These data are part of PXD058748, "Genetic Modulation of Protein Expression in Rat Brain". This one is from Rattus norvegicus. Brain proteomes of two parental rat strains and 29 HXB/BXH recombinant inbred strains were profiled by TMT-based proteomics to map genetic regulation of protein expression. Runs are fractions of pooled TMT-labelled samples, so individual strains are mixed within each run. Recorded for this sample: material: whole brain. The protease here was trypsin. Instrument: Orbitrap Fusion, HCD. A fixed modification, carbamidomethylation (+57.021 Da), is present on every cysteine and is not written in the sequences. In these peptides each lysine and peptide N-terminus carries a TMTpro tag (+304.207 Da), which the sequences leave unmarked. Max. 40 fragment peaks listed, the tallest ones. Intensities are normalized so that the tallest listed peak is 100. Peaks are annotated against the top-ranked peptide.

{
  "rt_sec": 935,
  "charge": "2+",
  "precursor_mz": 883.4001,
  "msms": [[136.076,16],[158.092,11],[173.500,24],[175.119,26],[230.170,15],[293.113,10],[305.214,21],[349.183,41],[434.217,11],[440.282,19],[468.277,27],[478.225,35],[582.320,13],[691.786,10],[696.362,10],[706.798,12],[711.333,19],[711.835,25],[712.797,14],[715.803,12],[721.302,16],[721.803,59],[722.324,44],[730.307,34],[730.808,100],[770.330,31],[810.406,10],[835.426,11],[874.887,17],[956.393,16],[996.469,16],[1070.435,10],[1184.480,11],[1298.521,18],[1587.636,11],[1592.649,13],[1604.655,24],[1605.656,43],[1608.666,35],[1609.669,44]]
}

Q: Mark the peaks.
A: 175.119: y1, 349.183: y3, 478.225: y4, 770.330: y6, 956.393: y8, 1070.435: y9, 1184.480: y10, 1298.521: y11, 468.277: b1, 582.320: b2, 696.362: b3, 810.406: b4, 996.469: b6, 158.092: y1-NH3, 440.282: a1, 874.887: precursor-NH3 2+, 136.076: imm Y, 305.214: cleaved tag

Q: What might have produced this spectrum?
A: {"YNNNGEYEESSR": 0.99}

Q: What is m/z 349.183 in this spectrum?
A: The annotation at m/z 349.183 is y3, which stands for the last 3 residues (SSR), charge 1+.